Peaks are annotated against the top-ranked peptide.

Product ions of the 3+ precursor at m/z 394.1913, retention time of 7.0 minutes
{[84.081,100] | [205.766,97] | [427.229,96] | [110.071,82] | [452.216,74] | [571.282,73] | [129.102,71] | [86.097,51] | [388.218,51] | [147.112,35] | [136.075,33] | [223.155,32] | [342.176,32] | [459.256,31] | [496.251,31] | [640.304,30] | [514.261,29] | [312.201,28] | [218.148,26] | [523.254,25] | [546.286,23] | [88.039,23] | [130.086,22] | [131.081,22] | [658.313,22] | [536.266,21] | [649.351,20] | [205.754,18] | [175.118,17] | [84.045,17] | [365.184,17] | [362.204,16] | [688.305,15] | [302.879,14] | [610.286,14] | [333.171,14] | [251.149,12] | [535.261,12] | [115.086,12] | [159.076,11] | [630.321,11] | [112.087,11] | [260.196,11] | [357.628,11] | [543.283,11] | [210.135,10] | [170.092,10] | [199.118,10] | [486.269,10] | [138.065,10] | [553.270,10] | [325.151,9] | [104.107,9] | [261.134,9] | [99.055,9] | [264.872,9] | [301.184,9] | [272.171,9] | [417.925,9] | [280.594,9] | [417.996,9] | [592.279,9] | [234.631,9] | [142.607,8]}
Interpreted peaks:
147.112: y1
218.148: y2
365.184: y3
452.216: y4
523.254: y5
610.286: y6
199.118: b1
312.201: b2
427.229: b3
514.261: b4
571.282: b5
658.313: b6
129.102: y1-H2O
130.086: y1-NH3
301.184: y3-CH4SO
388.218: y4-CH4SO
459.256: y5-CH4SO
546.286: y6-CH4SO
592.279: y6-H2O
325.151: y7-H2O^2+
496.251: b4-H2O
553.270: b5-H2O
640.304: b6-H2O
486.269: a4
543.283: a5
630.321: a6
84.081: imm. K-NH3
86.097: imm. L/I
88.039: imm. D
112.087: imm. R-NH3
Plausible peptides: {"[Acetyl]-RLDSGSASM[Oxidation]AK": "85%"}
Modifications: acetylation on the N-terminus and oxidation on M9
Formula: C46H81N15O19S
Calculated monoisotopic mass: 1179.5554 Da
Mass error: -2.8 ppm
Intensity explained: 60%
Backbone bonds with an ion: 10 of 10
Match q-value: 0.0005
Source protein: Long-chain specific acyl-CoA dehydrogenase, mitochondrial (Acadl, P51174)
Protein positions: 359-369
Residues whose order the peaks leave open: none

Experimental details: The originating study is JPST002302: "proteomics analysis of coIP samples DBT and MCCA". Sample species: Mus musculus. Sample conditions: genotype: wild type; treatment: anti-MCCA antibody pull-down. The protease here was trypsin. Mass spectrometer: Q Exactive. Fragmentation method: HCD.